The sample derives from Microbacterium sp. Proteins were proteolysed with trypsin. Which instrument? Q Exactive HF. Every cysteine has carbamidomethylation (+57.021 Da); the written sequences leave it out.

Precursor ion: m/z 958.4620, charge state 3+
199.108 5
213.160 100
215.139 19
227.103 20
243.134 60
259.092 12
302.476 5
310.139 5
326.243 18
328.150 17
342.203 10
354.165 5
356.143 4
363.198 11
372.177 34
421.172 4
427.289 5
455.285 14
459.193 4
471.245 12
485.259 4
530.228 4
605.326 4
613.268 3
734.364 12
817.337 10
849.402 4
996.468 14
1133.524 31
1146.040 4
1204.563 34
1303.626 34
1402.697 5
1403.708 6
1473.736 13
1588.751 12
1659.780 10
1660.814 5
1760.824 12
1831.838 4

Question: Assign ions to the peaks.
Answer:
internal EP-CO	199.108
b2	213.160
internal LE-CO	215.139
internal EP	227.103
internal LE	243.134
internal EE	259.092
internal PET-H2O	310.139
b3	326.243
internal PET	328.150
internal VLE	342.203
internal LEE-H2O	354.165
internal EEP	356.143
y3	363.198
internal LEE	372.177
a4	427.289
b4	455.285
internal PETM	459.193
internal VLEE	471.245
internal PETMA	530.228
y5	605.326
y6	734.364
y7	849.402
y8	996.468
y9	1133.524
y10	1204.563
y11	1303.626
y12	1402.697
y12 iso1	1403.708
y13	1473.736
y14	1588.751
y15	1659.780
y16	1760.824

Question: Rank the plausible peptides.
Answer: LVLEEPETMATADAVVAHFDELESTR
Estimated confidence: 0.90

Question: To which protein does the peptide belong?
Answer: AAA family ATPase (NMQ05_09970, A0ACD4B231, Microbacterium maritypicum), residues 243 to 268 (other genes whose proteins hold it: 3).

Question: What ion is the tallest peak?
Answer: m/z: 213.160 | Ion: b2 | Description: the first 2 residues (LV), charge 1+